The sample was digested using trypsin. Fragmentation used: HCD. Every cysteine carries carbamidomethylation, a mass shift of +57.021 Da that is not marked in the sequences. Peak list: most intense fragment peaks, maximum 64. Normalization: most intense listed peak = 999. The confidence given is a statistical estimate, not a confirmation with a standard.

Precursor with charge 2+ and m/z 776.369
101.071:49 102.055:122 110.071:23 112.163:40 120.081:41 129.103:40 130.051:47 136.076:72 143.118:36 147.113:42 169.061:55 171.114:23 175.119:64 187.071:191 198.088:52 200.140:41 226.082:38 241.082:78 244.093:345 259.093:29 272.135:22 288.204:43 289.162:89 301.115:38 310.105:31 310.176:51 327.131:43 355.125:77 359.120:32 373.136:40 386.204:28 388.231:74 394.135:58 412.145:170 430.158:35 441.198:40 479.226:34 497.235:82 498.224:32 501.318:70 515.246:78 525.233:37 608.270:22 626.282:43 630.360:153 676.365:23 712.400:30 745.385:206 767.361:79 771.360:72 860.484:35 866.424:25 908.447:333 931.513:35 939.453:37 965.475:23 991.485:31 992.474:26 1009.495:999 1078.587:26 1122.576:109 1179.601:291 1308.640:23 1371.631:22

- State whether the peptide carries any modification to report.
  No, none to report.

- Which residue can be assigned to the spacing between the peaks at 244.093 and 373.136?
  Peak-to-peak difference 129.043; matches glutamate (E), residue mass 129.043.

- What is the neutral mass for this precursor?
  It comes to 1550.723 Da, via (m/z − 1.00728) × 2.

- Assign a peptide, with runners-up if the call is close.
  EGGEGITYDELVNR, 99%

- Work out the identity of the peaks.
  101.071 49 none
102.055 122 a1+
110.071 23 none
112.163 40 none
120.081 41 none
129.103 40 none
130.051 47 none
136.076 72 immonium Y
143.118 36 int. GI-CO
147.113 42 none
169.061 55 b2-H2O+
171.114 23 int. GI
175.119 64 y1+
187.071 191 b2+
198.088 52 none
200.140 41 none
226.082 38 b3-H2O+
241.082 78 none
244.093 345 b3+
259.093 29 none
272.135 22 y2-NH3+
288.204 43 none
289.162 89 y2+
301.115 38 int. GGEG
310.105 31 none
310.176 51 none
327.131 43 none
355.125 77 b4-H2O+
359.120 32 none
373.136 40 b4+
386.204 28 none
388.231 74 y3+
394.135 58 none
412.145 170 b5-H2O+
430.158 35 b5+
441.198 40 none
479.226 34 none
497.235 82 none
498.224 32 none
501.318 70 y4+
515.246 78 none
525.233 37 b6-H2O+
608.270 22 none
626.282 43 b7-H2O+
630.360 153 y5+
676.365 23 none
712.400 30 none
745.385 206 y6+
767.361 79 p-H2O++
771.360 72 none
860.484 35 none
866.424 25 none
908.447 333 y7+
931.513 35 none
939.453 37 none
965.475 23 none
991.485 31 y8-H2O+
992.474 26 y8-NH3+
1009.495 999 y8+
1078.587 26 none
1122.576 109 y9+
1179.601 291 y10+
1308.640 23 y11+
1371.631 22 none

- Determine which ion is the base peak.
  The ion y8+ gives the peak at m/z 1009.495; it corresponds to the last 8 residues (TYDELVNR), charge 1+.

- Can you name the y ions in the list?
  y1, y2, y3, y4, y5, y6, y7, y8, y9, y10 and y11.